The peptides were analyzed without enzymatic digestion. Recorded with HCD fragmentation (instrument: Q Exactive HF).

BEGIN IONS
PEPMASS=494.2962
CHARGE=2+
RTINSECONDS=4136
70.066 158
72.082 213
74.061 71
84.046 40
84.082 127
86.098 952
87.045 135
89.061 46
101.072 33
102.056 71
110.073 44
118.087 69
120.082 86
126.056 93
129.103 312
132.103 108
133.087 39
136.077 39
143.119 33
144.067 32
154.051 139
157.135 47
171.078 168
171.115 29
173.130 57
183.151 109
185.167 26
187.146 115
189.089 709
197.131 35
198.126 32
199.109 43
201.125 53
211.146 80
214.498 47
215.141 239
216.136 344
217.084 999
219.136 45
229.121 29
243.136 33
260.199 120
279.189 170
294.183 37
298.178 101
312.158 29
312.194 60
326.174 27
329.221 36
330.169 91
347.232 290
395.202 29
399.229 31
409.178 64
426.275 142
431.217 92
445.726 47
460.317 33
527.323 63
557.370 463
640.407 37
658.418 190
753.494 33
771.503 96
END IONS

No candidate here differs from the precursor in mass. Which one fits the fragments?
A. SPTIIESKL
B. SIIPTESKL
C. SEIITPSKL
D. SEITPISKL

Which one? D, SEITPISKL.

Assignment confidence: almost certain, 99%
Ions assigned: y_1 at 132.103, y_2 at 260.199, y_3 at 347.232, y_4 at 460.317, y_5 at 557.370, y_5²⁺ at 279.189, y_6 at 658.418, y_7 at 771.503, b_2 at 217.084, b_3 at 330.169, b_4 at 431.217, y_3-H2O at 329.221, y_6-H2O at 640.407, y_7-H2O at 753.494, b_3-H2O at 312.158, a_2 at 189.089, internal-TP-CO at 171.115, internal-IS-CO at 173.130, internal-PI-CO at 183.151, internal-IT-CO at 187.146, internal-IT-H2O at 197.131, internal-SK-H2O at 198.126, internal-TP at 199.109, internal-IS at 201.125, internal-PI at 211.146, internal-IT at 215.141, internal-SK at 216.136, internal-EI at 243.136, internal-ITP-H2O at 294.183, internal-PIS at 298.178, internal-ITP at 312.194, internal-TPIS at 399.229, internal-PISK at 426.275, P immonium at 70.066, T immonium at 74.061, E-H2O immonium at 84.046, K-NH3 immonium at 84.082, L/I immonium at 86.098, E immonium at 102.056